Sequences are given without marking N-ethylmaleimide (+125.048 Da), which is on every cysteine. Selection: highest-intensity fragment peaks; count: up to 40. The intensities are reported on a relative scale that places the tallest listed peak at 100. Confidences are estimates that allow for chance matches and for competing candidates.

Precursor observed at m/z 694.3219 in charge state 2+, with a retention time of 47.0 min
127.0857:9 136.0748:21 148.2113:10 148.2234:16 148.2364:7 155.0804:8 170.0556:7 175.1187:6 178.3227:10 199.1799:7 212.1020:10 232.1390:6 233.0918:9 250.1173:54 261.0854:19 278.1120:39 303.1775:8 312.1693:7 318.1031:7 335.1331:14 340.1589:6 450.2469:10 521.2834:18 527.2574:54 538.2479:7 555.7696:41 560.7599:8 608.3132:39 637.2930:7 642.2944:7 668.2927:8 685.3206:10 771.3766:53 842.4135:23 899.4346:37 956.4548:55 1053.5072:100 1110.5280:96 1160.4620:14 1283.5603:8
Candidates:
- NYGPGGAYSAFAGR	0.99
Mods: none; Molecular formula: C62H86N18O19; Theoretical neutral mass: 1386.6317 Da; Mass error: -1.7 ppm; Bonds covered: 13 of 13
Peak annotations:
ion	m/z
internal GP-28	127.0857
Imm-Y	136.0748
internal GP	155.0804
y1	175.1187
internal GPG	212.1020
y2	232.1390
a2	250.1173
b2-17	261.0854
b2	278.1120
y3	303.1775
b3-17	318.1031
b3	335.1331
y4	450.2469
y5	521.2834
y11^2	527.2574
y12^2	555.7696
y6	608.3132
y13^2	637.2930
parent-18^2	685.3206
y7	771.3766
y8	842.4135
y9	899.4346
y10	956.4548
y11	1053.5072
y12	1110.5280

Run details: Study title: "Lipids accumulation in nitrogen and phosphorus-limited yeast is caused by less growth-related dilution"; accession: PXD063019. The study's record names Yarrowia lipolytica and Rhodotorula toruloides. Conditions of this sample: strain: IFO0880; material: cells; method: label-free data-dependent acquisition, Orbitrap Fusion Lumos. The peptides result from digestion with trypsin. Note that fragmentation was by HCD.